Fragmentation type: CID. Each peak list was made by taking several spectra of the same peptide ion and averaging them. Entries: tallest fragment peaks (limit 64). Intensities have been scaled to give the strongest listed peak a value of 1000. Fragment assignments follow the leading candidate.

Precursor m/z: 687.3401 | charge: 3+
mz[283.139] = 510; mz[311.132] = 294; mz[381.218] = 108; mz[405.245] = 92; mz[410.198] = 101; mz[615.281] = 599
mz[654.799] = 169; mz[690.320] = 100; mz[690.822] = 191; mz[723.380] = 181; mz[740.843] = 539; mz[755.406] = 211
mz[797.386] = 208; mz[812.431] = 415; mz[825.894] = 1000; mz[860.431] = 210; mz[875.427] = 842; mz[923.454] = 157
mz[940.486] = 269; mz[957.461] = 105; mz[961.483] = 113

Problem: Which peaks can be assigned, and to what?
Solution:
* 381.22 = y3 +HPK
* 723.38 = y6 +GWV
* 860.43 = y7 +H
* 961.48 = y8 +T
* 654.80 = y11^2 +SEM
* 690.32 = y12^2 +A
* 740.84 = y13^2 +T
* 797.39 = y14^2 +L
* 825.89 = y15^2 +G
* 875.43 = y16^2 +V
* 311.13 = b2 +FY
* 410.20 = b3 +V
* 283.14 = a2

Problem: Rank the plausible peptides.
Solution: FYVGLTASEMTHGWVHPK
How sure: 99%
Other candidates: n/a